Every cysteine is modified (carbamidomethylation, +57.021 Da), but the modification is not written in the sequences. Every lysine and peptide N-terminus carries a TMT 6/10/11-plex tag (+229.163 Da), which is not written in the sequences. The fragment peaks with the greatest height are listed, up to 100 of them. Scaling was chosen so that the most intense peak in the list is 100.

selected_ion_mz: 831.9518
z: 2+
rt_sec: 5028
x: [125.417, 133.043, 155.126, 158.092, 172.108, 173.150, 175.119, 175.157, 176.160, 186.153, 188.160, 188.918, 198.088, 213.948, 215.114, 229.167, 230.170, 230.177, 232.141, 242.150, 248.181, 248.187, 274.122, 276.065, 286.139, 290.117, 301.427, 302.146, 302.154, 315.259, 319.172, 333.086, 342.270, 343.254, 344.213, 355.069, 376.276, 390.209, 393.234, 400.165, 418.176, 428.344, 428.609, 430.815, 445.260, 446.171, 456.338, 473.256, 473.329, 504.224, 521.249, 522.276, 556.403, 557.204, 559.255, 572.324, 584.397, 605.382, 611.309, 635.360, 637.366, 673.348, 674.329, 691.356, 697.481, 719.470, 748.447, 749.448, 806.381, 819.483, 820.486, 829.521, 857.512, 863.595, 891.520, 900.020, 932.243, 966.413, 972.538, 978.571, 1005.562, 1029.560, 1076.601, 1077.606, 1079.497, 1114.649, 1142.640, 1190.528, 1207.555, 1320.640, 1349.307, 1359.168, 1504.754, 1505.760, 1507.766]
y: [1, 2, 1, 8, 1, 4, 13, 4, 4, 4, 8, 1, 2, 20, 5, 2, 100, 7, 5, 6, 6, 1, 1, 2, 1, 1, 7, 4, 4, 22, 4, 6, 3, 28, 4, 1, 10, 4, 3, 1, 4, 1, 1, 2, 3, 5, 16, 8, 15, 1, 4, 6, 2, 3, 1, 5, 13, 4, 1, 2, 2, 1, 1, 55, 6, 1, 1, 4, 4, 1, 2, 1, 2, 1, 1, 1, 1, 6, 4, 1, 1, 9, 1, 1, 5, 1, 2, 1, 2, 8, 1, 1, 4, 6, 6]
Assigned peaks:
* 175.119 = y1
* 232.141 = y2
* 319.172 = y3
* 390.209 = y4
* 521.249 = y5
* 691.356 = y7
* 806.381 = y8
* 966.413 = y9
* 1079.497 = y10
* 1207.555 = y11
* 1320.640 = y12
* 343.254 = b1
* 456.338 = b2
* 584.397 = b3
* 697.481 = b4
* 857.512 = b5
* 972.538 = b6
* 1029.560 = b7
* 1142.640 = b8
* 158.092 = y1-NH3
* 215.114 = y2-NH3
* 302.146 = y3-NH3
* 504.224 = y5-NH3
* 673.348 = y7-H2O
* 674.329 = y7-NH3
* 1190.528 = y11-NH3
* 315.259 = a1
* 428.344 = a2
* 556.403 = a3
* 829.521 = a5
* 1114.649 = a8
* 242.150 = int IQ
* 274.122 = int LC
* 276.065 = int CD
* 286.139 = int DGI
* 290.117 = int MAS
* 302.154 = int GIM
* 333.086 = int CDG
* 446.171 = int LCDG
* 133.043 = imm. C(cam)
* 230.170 = intact tag
Match: IIQLCDGIMASGR
Assignment confidence: high, 99%
Chemical formula: C67[13C]4H124N19[15N]O21S2
Calculated mass: 1661.8796 Da
Precursor error: +5.7 ppm
Intensity explained: 66%
Source protein: Huntingtin (Htt, P42859)
Species: Mus musculus
Residues the ladder does not order: none

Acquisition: The sample is from Mus musculus. Recorded for this sample: run type: fraction series; material: hippocampus; time: 12 months of age; extract: RIPA-insoluble fraction (8 M urea, 2% SDS); tmt mix: wild type and N40K transgenic; fraction: 25. Protease: trypsin. These are HCD spectra acquired on Q Exactive HF.